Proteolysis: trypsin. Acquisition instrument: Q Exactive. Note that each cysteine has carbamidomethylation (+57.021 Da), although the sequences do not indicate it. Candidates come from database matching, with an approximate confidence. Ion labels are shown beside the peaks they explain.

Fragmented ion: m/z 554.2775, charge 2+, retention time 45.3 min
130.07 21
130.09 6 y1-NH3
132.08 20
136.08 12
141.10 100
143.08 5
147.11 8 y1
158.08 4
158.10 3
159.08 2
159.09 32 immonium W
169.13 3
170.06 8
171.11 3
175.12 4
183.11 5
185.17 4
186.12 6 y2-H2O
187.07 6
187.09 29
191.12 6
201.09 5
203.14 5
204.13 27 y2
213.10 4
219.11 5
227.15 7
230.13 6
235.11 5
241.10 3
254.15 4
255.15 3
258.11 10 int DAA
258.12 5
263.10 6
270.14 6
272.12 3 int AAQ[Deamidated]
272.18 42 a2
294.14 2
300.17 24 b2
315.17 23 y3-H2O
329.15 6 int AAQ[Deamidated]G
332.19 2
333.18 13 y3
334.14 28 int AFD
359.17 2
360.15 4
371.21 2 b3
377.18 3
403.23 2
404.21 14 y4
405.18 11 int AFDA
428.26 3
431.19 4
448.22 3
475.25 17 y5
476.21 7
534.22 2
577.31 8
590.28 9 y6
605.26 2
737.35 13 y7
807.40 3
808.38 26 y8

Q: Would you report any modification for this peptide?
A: Yes, modified as follows: deamidation on Q8.

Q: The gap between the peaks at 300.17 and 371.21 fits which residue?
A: Taking the difference yields 71.04, in agreement with alanine (A), residue mass 71.04.

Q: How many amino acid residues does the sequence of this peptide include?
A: Residue count: 10.

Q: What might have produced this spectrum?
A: LWAFDAAQ[Deamidated]GK - 0.95